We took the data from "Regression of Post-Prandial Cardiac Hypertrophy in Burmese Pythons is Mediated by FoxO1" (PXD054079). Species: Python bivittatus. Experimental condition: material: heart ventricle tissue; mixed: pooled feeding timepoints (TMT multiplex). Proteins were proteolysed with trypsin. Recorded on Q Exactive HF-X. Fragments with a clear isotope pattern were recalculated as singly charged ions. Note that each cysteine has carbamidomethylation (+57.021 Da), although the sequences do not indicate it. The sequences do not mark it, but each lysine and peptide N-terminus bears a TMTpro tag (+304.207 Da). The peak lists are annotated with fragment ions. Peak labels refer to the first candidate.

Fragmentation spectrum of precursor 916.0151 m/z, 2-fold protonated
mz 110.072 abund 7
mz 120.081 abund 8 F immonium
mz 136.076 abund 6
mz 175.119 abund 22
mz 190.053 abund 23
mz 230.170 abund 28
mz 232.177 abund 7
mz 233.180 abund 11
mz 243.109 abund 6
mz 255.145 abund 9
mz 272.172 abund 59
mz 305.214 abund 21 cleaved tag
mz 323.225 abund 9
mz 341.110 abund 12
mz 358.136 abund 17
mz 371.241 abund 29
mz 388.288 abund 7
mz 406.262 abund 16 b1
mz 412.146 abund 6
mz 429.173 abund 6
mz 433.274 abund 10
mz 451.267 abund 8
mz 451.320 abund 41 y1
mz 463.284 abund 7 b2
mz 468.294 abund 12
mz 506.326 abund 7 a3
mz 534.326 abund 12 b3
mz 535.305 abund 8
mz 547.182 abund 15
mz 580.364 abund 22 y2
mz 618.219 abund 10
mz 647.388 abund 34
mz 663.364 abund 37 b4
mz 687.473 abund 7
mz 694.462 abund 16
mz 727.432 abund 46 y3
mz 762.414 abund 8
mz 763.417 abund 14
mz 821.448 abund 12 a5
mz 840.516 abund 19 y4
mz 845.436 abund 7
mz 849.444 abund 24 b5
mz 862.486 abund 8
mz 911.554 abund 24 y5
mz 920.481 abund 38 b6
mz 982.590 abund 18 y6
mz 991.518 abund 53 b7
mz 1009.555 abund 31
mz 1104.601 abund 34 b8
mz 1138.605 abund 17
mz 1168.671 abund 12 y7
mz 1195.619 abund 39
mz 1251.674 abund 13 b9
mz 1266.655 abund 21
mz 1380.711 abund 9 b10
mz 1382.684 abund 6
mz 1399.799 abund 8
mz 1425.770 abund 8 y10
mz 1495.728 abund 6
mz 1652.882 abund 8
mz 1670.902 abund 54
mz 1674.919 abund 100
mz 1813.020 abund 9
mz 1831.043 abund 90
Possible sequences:
* TGAEWAAIFEK - near certain, 99%
Theoretical neutral mass: 1830.0173 Da | Share of listed intensity explained: 37% | Cleavages seen: 10 of 10 | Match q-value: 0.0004 | Taxon: Python bivittatus | Stretches of unproven order: none